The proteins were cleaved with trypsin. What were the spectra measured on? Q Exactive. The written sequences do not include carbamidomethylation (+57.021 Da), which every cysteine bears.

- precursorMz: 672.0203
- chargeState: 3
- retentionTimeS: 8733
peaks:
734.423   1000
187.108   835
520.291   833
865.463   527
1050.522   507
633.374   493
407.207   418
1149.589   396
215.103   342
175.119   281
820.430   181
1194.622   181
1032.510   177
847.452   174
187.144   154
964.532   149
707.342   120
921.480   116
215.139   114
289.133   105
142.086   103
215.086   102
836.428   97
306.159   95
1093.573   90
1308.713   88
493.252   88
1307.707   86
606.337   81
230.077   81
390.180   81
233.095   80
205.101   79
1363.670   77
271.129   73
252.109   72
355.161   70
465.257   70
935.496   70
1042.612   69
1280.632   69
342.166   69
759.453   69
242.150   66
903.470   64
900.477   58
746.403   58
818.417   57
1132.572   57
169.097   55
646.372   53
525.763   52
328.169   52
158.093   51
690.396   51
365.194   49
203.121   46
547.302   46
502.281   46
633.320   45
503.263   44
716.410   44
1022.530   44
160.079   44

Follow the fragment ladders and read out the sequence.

The neutral mass is 2013.039 Da for the 3+ precursor at m/z 672.0203.

The y ions, taken from the C-terminus, build up from water plus a proton (19.018):
y1 175.119: +156.101 = R
y2 306.159: +131.040 = M
y3 407.207: +101.048 = T
y4 520.291: +113.084 = L/I
y5 633.374: +113.083 = L/I
y6 734.423: +101.049 = T
y7 865.463: +131.040 = M
y8 964.532: +99.069 = V
y9 1093.573: +129.041 = E
y10 1194.622: +101.049 = T
y11 1307.707: +113.085 = L/I
Remainder from the last y ion to MH+: 706.34 = a gap (residues unknown)

The b ladder begins at 1.007 (a proton) and is read from the N-terminus:
b2 215.103: +214.096 = maybe D + V; order not shown
b ion 707.342: +492.239 = a gap (residues unknown)
b ion 820.430: +113.088 = L/I
b ion 921.480: +101.050 = T
b ion 1050.522: +129.042 = E
b ion 1149.589: +99.067 = V
b ion 1280.632: +131.043 = M

These singly charged ions give only part of the sequence: [gap 214.096][gap 492.239]LTEVMTLLTMR. L stands for leucine or isoleucine, which have the same mass.

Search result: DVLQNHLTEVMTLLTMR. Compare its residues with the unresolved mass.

DV accounts for the 214.096 gap (calc. 214.095).
LQNH accounts for the 492.239 gap (calc. 492.244).
The peptide's calculated mass is 2013.039 Da.

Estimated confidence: firm
Fragment annotation: 158.09 y1-NH3; 175.12 y1; 187.11 a2; 187.14 LT-CO internal; 205.10 MT-CO internal; 215.09 MT-H2O internal; 215.10 b2; 215.14 LT internal; 233.10 MT internal; 242.15 LQ internal; 252.11 NH internal; 289.13 y2-NH3; 306.16 y2; 365.19 NHL internal; 390.18 y3-NH3; 407.21 y3; 493.25 LQNH internal; 502.28 y4-H2O; 503.26 y4-NH3; 520.29 y4; 525.76 b9 2+; 633.37 y5; 707.34 b6; 716.41 y6-H2O; 734.42 y6; 820.43 b7; 847.45 y7-H2O; 865.46 y7; 900.48 y15 2+; 903.47 b8-H2O; 921.48 b8; 964.53 y8; 1022.53 a9; 1032.51 b9-H2O; 1050.52 b9; 1093.57 y9; 1132.57 b10-NH3; 1149.59 b10; 1194.62 y10; 1280.63 b11; 1307.71 y11; 1308.71 y11 isotope; 1363.67 b12-H2O
Probably co-isolated: FGAQNDDLLPSVLVLMQR (3+), giving 547.30 y4; 646.37 y5; 759.45 y6; 1042.61 y9